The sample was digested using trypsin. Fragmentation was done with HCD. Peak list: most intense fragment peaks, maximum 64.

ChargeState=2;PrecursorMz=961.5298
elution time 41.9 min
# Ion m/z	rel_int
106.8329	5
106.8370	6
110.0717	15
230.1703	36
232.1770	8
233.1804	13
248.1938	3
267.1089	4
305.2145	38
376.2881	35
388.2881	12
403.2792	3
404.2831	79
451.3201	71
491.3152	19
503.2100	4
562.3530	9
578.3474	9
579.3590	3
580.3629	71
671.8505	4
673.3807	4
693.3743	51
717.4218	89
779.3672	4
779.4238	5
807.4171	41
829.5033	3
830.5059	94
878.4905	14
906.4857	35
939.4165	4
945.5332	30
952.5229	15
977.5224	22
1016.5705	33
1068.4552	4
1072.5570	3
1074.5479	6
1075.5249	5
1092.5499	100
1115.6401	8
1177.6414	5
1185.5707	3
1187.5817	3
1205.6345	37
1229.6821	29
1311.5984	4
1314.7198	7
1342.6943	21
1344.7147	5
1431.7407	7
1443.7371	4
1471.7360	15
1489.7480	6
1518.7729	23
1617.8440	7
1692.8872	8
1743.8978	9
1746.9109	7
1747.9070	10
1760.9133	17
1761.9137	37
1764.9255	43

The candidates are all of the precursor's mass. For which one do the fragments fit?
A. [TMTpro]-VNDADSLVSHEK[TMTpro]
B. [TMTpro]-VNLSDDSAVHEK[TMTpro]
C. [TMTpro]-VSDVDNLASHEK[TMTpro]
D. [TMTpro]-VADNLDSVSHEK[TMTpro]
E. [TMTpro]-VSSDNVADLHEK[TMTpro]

Final answer: E, [TMTpro]-VSSDNVADLHEK[TMTpro]. In terms of matched b and y ions, the counts are 9 for A, 9 for B, 11 for C, 9 for D and 23 for E.

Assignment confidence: 0.99
Peak annotations: 1092.5499 -> b8+, 830.5059 -> y4+, 717.4218 -> y3+, 404.2831 -> b1+, 580.3629 -> y2+, 451.3201 -> y1+, 693.3743 -> b4+, 807.4171 -> b5+, 305.2145 -> intact tag, 1205.6345 -> b9+, 376.2881 -> a1+, 906.4857 -> b6+, 1016.5705 -> y6+, 945.5332 -> y5+, 1229.6821 -> y8+, 1518.7729 -> y11+, 977.5224 -> b7+, 1342.6943 -> b10+, 491.3152 -> b2+, 952.5229 -> precursor-H2O++, 1471.7360 -> b11+, 110.0717 -> H immonium, 878.4905 -> a6+, 562.3530 -> y2-H2O+, 578.3474 -> b3+, 1115.6401 -> y7+, 1431.7407 -> y10+, 1074.5479 -> b8-H2O+, 1177.6414 -> a9+, 1344.7147 -> y9+, 1075.5249 -> b8-NH3+, 779.4238 -> a5+, 671.8505 -> b10++, 267.1089 -> internal HE, 1443.7371 -> a11+